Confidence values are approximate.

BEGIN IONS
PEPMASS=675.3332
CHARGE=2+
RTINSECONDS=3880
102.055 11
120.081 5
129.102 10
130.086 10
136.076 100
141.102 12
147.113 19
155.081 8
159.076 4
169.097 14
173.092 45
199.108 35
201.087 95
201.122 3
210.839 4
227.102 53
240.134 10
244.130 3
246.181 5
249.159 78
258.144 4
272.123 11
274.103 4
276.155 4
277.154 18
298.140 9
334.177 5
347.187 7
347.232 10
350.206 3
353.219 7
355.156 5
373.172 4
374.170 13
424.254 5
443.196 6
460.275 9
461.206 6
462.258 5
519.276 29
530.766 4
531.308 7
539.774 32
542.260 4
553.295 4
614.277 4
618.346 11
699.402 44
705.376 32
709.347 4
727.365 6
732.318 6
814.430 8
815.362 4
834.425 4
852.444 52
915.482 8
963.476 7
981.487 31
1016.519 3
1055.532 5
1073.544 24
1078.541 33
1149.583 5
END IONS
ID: AEAPEFSVGDTVK (confidence 99%)
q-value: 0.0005
Assigned peaks:
ion	m/z
imm. E	102.055
imm. F	120.081
y1-H2O+	129.102
y1-NH3+	130.086
int AP-CO	141.102
y1+	147.113
int AP	169.097
a2+	173.092
int PE-CO	199.108
b2+	201.087
int TV	201.122
int PE	227.102
a3+	244.130
y2+	246.181
b3+	272.123
int GDT	274.103
int EAP	298.140
int FSV	334.177
y3+	347.232
int VGDT	373.172
int PEF	374.170
int PEFS	461.206
y4+	462.258
y5+	519.276
y10-H2O++	530.766
y10++	539.774
y6+	618.346
y7+	705.376
b7+	732.318
y8+	852.444
y9-H2O+	963.476
y9+	981.487
y10+	1078.541
y11+	1149.583

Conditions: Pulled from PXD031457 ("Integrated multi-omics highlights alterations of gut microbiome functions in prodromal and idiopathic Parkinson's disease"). The sample: organism: human gut metagenome; material: feces. Proteins were cut into peptides with trypsin. The mass spectrometer was Q Exactive HF.